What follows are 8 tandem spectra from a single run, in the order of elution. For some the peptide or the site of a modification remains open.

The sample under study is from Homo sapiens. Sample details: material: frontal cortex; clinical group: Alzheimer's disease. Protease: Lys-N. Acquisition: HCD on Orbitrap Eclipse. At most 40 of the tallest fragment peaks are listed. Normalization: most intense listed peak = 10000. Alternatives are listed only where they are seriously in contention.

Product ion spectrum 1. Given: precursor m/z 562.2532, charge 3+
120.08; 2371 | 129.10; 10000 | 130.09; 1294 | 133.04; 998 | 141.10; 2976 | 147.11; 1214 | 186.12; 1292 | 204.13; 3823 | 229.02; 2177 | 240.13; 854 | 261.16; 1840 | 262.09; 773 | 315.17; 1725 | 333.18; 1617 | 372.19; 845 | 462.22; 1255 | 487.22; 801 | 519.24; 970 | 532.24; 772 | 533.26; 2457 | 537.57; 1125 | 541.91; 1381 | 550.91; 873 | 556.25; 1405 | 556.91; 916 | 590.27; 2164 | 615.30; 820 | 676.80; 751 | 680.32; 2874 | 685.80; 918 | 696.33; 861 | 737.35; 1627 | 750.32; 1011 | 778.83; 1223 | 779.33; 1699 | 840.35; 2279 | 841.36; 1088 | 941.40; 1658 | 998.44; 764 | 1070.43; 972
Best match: [Carbamidomethyl]-KADDKETC[Carbamidomethyl]FAEEGK
Posterior probability: 0.65
Next best: K[Carbamidomethyl]ADDKETC[Carbamidomethyl]FAEEGK - 0.10; none of these - 0.25
Fragment ions for the first candidate:
- 120.08: b2-18(2+)
- 129.10: y1-18
- 130.09: y1-17
- 133.04: Imm-C(cam)
- 147.11: y1
- 186.12: b1
- 204.13: y2
- 240.13: b2-17
- 262.09: TC[Carbamidomethyl] internal
- 315.17: y3-18
- 333.18: y3
- 372.19: b3
- 462.22: y4
- 487.22: b4
- 533.26: y5
- 556.25: precursor-18(3+)
- 615.30: b5
- 676.80: b11(2+)
- 680.32: y6
- 750.32: y13(2+)
- 840.35: y7
- 941.40: y8
- 1070.43: y9

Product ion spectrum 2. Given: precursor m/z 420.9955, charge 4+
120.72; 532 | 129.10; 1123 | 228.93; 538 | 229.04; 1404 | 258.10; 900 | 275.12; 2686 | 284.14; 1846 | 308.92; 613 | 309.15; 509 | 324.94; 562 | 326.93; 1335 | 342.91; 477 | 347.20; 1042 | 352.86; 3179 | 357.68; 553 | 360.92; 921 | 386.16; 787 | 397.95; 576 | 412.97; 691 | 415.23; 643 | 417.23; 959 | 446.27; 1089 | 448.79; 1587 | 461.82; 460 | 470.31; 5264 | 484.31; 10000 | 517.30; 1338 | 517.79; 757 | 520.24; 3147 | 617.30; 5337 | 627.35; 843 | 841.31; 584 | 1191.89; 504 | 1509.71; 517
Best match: KRASARILAPPGGRSSG
Posterior probability: 0.90
Formula: C70H125N27O21
Monoisotopic mass: 1679.9543 Da
Error: -0.9 ppm
Fragment ions:
- 309.15: y7(2+)
- 357.68: y8(2+)
- 448.79: b8(2+)
- 484.31: b9(2+)
- 520.24: y6
- 617.30: y7

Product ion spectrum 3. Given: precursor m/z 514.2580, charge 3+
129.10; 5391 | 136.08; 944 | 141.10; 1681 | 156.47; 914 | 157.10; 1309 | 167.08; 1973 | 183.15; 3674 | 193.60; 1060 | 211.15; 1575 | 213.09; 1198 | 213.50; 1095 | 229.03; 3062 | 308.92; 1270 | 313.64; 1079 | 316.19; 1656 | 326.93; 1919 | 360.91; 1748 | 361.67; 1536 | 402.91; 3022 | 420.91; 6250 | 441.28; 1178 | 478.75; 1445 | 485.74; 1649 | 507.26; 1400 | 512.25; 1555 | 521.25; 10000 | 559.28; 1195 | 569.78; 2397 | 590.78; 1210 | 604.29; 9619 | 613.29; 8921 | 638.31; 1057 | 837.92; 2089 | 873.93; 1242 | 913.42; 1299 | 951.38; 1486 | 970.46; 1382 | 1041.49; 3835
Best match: KKPGN[Deamidated]NEGSGAPSPLS
Posterior probability: 0.45
Next best: KKPGNN[Deamidated]EGSGAPSPLS - 0.40; none of these - 0.15
Fragment ions for the first candidate:
- 129.10: b2(2+)
- 183.15: PL-28 internal
- 211.15: PL internal
- 316.19: y3
- 485.74: b10(2+)
- 512.25: b11-18(2+)
- 521.25: b11(2+)
- 569.78: b12(2+)
- 604.29: b13-18(2+)
- 613.29: b13(2+)
- 970.46: b10
- 1041.49: b11

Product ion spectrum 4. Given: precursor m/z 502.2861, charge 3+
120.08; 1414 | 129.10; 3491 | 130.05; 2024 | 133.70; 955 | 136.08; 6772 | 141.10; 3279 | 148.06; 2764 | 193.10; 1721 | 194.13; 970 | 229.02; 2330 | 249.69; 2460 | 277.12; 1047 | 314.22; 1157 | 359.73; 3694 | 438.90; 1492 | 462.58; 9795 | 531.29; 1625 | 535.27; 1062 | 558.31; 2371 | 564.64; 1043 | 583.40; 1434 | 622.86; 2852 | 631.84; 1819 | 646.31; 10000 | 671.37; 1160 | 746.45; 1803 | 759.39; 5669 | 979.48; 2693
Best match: [Carbamidomethyl]-KKLVGYLDRNLE
Posterior probability: 0.35
Next best: KK[Carbamidomethyl]LVGYLDRNLE - 0.35; none of these - 0.30
Fragment ions for the first candidate:
- 130.05: y1-18
- 136.08: Imm-Y
- 148.06: y1
- 314.22: b2
- 531.29: y4
- 583.40: b5
- 622.86: b10(2+)
- 646.31: y5
- 746.45: b6
- 759.39: y6
- 979.48: y8

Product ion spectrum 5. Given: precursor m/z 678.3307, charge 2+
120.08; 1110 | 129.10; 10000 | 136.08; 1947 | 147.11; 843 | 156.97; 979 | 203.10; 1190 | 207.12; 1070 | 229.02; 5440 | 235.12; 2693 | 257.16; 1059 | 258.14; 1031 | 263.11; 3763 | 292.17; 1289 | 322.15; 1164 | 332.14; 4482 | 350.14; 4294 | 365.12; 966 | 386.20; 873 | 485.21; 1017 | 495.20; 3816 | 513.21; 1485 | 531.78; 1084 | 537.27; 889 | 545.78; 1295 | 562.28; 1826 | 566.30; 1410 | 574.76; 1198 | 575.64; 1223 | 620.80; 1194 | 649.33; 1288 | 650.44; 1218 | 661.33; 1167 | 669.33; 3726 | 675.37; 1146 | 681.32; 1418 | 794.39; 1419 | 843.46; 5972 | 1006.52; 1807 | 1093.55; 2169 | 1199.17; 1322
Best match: [Formyl]-PHSYPALSAEQK
Posterior probability: 0.90
Formula: C60H90N16O20
Monoisotopic mass: 1354.6517 Da
Error: -3.6 ppm
Fragment ions:
- 129.10: y1-18
- 136.08: Imm-Y
- 147.11: y1
- 235.12: a2
- 257.16: y2-18
- 258.14: y2-17
- 263.11: b2
- 322.15: a3
- 332.14: b3-18
- 350.14: b3
- 386.20: y3-18
- 485.21: a4
- 495.20: b4-18
- 513.21: b4
- 562.28: y5
- 669.33: precursor-18(2+)
- 675.37: y6
- 794.39: b7
- 843.46: y8
- 1006.52: y9
- 1093.55: y10

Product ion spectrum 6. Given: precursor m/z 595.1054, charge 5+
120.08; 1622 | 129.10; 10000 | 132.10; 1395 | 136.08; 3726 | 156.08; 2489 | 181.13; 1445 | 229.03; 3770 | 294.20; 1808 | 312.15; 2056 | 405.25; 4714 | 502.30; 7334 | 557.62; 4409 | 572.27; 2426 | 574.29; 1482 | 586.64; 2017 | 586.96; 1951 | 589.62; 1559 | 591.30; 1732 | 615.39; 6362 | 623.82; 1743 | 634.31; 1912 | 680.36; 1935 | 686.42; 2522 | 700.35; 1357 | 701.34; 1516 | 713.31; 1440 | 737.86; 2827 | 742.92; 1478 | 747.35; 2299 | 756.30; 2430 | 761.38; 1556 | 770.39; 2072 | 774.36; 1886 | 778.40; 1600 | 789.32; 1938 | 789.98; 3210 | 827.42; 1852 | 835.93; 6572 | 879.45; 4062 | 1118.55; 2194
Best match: KLYPIAN[Deamidated]GNNQSPVDIKTSETKHDTSL
Posterior probability: 0.55
Next best: KLYPIANGNN[Deamidated]QSPVDIKTSETKHDTSL - 0.15; KLYPIANGN[Deamidated]NQSPVDIKTSETKHDTSL - 0.15; none of these - 0.15
Fragment ions for the first candidate:
- 132.10: y1
- 136.08: Imm-Y
- 312.15: PVD internal
- 405.25: b3
- 502.30: b4
- 557.62: y15(3+)
- 572.27: y5
- 586.64: y16(3+)
- 615.39: b5
- 623.82: y11(2+)
- 680.36: y12(2+)
- 686.42: b6
- 700.35: y6
- 737.86: y13(2+)
- 778.40: y14-18(2+)
- 827.42: y15-17(2+)
- 835.93: y15(2+)
- 879.45: y16(2+)
- 1118.55: y10

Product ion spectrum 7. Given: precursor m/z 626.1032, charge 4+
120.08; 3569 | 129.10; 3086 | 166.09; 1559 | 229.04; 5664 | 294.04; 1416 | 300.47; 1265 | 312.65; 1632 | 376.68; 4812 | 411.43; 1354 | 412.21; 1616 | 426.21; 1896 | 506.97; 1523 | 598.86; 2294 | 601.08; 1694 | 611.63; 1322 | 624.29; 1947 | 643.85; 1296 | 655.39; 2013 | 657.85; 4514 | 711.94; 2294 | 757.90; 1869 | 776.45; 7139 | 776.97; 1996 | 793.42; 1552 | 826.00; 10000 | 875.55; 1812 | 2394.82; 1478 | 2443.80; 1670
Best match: ARSGHDQVVELLLERGAPLLART
Posterior probability: 0.90
Formula: C108H185N35O33
Monoisotopic mass: 2500.3874 Da
Error: -1.5 ppm
Fragment ions:
- 312.65: b6(2+)
- 376.68: b7(2+)
- 426.21: b8(2+)
- 598.86: y11(2+)
- 624.29: b6
- 655.39: y12(2+)
- 711.94: y13(2+)
- 776.45: y14(2+)
- 826.00: y15(2+)
- 875.55: y16(2+)

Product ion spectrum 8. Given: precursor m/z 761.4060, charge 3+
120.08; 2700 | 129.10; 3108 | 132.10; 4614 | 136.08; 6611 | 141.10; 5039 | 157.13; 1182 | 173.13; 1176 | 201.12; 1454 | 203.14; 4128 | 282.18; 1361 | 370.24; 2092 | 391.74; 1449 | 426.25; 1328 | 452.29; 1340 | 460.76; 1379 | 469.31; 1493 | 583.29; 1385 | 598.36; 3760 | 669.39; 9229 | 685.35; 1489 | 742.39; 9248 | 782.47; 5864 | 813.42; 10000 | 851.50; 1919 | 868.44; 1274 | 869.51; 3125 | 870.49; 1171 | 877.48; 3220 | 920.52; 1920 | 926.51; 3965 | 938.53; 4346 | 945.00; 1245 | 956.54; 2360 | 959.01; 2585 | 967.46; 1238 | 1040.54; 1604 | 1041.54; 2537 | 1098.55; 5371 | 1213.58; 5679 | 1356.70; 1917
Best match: [Carbamidomethyl]-KLAVEALSSLDGDLAGRYYAL
Posterior probability: 0.65
Next best: none of these - 0.35
Fragment ions:
- 132.10: y1
- 136.08: Imm-Y
- 141.10: b2-18(2+)
- 173.13: LS-28 internal
- 201.12: LS internal
- 203.14: y2
- 282.18: b2-17
- 370.24: b3
- 391.74: b7(2+)
- 426.25: b8-18(2+)
- 452.29: b4-17
- 469.31: b4
- 598.36: b5
- 669.39: b6
- 742.39: y6
- 782.47: b7
- 813.42: y7
- 851.50: b8-18
- 869.51: b8
- 877.48: b17(2+)
- 926.51: y8
- 938.53: b9-18
- 956.54: b9
- 959.01: b18(2+)
- 1040.54: b19(2+)
- 1041.54: y9
- 1098.55: y10
- 1213.58: y11
- 1356.70: b13